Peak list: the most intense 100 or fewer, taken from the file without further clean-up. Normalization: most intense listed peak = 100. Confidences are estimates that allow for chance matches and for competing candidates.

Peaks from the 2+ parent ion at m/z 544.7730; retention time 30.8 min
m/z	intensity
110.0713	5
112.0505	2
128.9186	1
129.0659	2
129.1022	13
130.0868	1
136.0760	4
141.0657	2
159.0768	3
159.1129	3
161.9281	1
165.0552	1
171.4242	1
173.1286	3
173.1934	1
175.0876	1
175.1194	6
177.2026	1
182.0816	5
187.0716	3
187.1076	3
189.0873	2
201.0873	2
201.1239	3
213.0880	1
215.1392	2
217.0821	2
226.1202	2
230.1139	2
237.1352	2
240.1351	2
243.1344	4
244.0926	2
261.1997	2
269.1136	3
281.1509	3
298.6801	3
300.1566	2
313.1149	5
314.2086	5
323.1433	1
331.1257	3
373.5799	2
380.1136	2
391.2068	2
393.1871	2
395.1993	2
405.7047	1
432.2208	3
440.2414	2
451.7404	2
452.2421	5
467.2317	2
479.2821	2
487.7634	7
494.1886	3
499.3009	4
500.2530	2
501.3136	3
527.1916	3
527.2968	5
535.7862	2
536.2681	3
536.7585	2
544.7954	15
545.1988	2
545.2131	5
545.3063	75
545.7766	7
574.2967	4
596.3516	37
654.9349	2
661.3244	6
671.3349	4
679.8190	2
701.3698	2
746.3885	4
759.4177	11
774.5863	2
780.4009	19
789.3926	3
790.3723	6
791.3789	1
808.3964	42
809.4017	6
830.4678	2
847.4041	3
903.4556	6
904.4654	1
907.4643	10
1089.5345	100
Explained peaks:
| m/z | ion |
|---|---|
| 110.07 | Imm-H |
| 136.08 | Imm-Y |
| 159.08 | a2 |
| 182.08 | y1 |
| 187.07 | b2 |
| 281.15 | y2 |
| 300.16 | b3 |
| 395.20 | y6^2 |
| 451.74 | y7^2 |
| 671.33 | b6 |
| 780.40 | a7 |
| 789.39 | y6 |
| 808.40 | b7 |
| 809.40 | b7 iso1 |
| 907.46 | b8 |
Interpretation: GELKDQHVY
How sure: fairly high, 90%
Formula: C48H73N13O16; Precursor mass error: +1.5 ppm; Matched intensity: 20%; Bonds covered: 5 of 8; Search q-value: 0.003

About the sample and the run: Species: Homo sapiens. The sample: material: primary tumor tissue (colon); clinical group: colorectal adenocarcinoma; extract: HLA class I peptides (W6/32 immunoprecipitation). The spectra come from peptides that were not subjected to protease digestion. Mass spectrometer used: Orbitrap Ascend.